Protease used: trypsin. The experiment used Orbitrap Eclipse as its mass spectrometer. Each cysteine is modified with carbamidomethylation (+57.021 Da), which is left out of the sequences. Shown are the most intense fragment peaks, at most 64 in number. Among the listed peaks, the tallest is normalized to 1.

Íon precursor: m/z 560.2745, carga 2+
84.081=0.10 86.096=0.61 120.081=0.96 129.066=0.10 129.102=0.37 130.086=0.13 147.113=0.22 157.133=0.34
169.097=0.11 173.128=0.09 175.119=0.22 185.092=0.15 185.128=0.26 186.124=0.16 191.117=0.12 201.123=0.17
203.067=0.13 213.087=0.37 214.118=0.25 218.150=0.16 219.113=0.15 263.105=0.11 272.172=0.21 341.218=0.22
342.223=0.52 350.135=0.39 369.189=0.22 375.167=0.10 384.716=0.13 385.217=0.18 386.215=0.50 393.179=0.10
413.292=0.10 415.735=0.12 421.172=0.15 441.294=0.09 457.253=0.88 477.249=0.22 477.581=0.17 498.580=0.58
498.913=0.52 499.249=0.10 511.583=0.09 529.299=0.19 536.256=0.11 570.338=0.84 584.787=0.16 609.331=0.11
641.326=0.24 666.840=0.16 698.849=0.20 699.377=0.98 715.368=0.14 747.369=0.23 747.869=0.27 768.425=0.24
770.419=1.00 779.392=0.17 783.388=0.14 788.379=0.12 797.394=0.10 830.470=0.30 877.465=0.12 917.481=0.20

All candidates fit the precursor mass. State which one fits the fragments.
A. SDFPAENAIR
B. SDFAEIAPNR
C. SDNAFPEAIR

Choice B (SDFAEIAPNR). Number of matched b and y ions: 5 for A, 10 for B and 3 for C.

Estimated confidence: 0.99
Fragment ions: 175.119 y1 | 386.215 y3 | 457.253 y4 | 570.338 y5 | 699.377 y6 | 770.419 y7 | 917.481 y8 | 203.067 b2 | 350.135 b3 | 421.172 b4 | 369.189 y3-NH3 | 393.179 a4 | 157.133 IA-CO internal | 169.097 AP internal | 185.128 IA internal | 191.117 FA-CO internal | 219.113 FA internal | 86.096 imm(L/I) | 120.081 imm(F)